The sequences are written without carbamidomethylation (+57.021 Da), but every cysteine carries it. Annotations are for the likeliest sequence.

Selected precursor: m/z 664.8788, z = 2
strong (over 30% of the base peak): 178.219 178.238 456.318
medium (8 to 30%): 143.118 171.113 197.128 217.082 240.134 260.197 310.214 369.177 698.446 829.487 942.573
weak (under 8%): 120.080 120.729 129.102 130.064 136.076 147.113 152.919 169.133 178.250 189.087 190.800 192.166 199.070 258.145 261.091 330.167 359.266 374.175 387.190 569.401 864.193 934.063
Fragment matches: y1 147.113, y2 260.197, y3 359.266, y4 456.318, y5 569.401, y6 698.446, y7 829.487, y8 942.573, b2 171.113, b3 258.145, b4 387.190, y1-H2O 129.102, b3-H2O 240.134, b4-H2O 369.177, a2 143.118, internal PV-CO 169.133, internal SE-CO 189.087, internal PV 197.128, internal SE-H2O 199.070, internal SE 217.082, internal ME 261.091, internal IPV 310.214, internal LSE 330.167, internal EIM 374.175
Interpretation: GLSEIMEIPVLK, probability 99%
Modified residues: none
Share of listed intensity explained: 59%
Bonds covered: 10 of 11
Species: Arabidopsis thaliana
Measured neutral mass: 1327.743 Da
Termini: one end was not made by the enzyme
Residues the ladder does not order: G1-L2

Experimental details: Species of origin: Arabidopsis thaliana. Recorded for this sample: strain: Col-0; method: IP-MS, 140 min gradient, Orbitrap. Protein digestion was performed with trypsin. For these spectra the fragmentation method was HCD.